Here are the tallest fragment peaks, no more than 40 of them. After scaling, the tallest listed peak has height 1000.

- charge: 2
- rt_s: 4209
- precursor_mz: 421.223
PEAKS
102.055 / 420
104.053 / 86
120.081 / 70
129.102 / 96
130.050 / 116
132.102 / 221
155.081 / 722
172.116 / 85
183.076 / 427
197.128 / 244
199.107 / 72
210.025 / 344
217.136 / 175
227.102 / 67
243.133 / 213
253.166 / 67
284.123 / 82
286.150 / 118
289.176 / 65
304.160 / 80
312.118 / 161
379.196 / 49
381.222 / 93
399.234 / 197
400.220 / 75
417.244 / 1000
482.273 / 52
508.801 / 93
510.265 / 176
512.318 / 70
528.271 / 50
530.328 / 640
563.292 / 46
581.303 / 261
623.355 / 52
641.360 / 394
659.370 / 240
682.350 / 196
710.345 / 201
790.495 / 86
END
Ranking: {"[-17.0265]-QAELREL": 0.98}
Modified residues: cyclisation to pyroglutamate on the N-terminus
Bond coverage: 5 of 6
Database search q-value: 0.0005
Residues whose order the peaks leave open: Q1-A2
Fragment assignments: 102.06 (immonium E); 132.10 (y(1)); 155.08 (a(2)); 183.08 (b(2)); 243.13 (y(2)-18); 284.12 (a(3)); 286.15 (internal RE); 312.12 (b(3)); 399.23 (y(3)-18); 400.22 (y(3)-17); 417.24 (y(3)); 512.32 (y(4)-18); 530.33 (y(4)); 563.29 (b(5)-18); 581.30 (b(5)); 641.36 (y(5)-18); 659.37 (y(5)); 682.35 (a(6)); 710.35 (b(6))

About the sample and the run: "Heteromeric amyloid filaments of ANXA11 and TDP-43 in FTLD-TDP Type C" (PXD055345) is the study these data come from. Organism: Homo sapiens. Conditions of this sample: material: prefrontal cortex, sarkosyl-insoluble filament extract; clinical group: FTLD-TDP type C; extract: sarkosyl-insoluble, chymotrypsin digest; fraction: 1. Proteins were subjected to digestion with chymotrypsin. The fragmentation method was HCD, and the measurements were made on Q Exactive Plus.